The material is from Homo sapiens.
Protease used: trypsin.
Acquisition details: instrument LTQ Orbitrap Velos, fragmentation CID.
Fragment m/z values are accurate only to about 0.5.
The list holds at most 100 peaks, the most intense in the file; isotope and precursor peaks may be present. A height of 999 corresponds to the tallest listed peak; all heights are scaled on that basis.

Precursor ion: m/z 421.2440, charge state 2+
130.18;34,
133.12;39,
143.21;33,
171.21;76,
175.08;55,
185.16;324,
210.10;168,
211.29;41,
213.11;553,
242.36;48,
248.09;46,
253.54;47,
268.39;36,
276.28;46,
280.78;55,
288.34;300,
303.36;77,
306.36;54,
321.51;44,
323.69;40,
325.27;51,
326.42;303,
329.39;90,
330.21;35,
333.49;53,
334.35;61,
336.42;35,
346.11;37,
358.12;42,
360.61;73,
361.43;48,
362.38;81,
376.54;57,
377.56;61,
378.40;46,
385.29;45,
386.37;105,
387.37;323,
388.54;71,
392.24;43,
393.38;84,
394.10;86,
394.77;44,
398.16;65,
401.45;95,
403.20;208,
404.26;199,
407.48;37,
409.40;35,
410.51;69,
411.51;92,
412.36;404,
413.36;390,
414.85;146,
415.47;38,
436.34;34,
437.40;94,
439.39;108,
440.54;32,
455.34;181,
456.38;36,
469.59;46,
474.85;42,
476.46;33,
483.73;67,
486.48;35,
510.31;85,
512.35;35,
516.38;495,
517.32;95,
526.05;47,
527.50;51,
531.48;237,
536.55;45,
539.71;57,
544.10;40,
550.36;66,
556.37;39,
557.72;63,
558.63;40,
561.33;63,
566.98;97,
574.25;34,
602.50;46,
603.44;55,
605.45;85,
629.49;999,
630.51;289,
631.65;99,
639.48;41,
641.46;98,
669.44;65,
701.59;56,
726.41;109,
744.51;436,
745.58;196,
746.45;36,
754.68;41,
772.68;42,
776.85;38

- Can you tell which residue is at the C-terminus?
  Arginine, i.e. R.

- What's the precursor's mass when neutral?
  First m/z − 1.00728, then × 2: 840.473 Da.

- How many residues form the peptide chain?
  A total of 7 residues.

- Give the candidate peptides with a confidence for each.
  DPIDLLR
How sure: 0.90

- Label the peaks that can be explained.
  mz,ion
175.08,y1
288.34,y2
401.45,y3
516.38,y4
629.49,y5
726.41,y6
213.11,b2
326.42,b3
185.16,a2
412.36,p-18^2
517.32,y4+i
630.51,y5+i

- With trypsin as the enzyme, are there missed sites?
  None.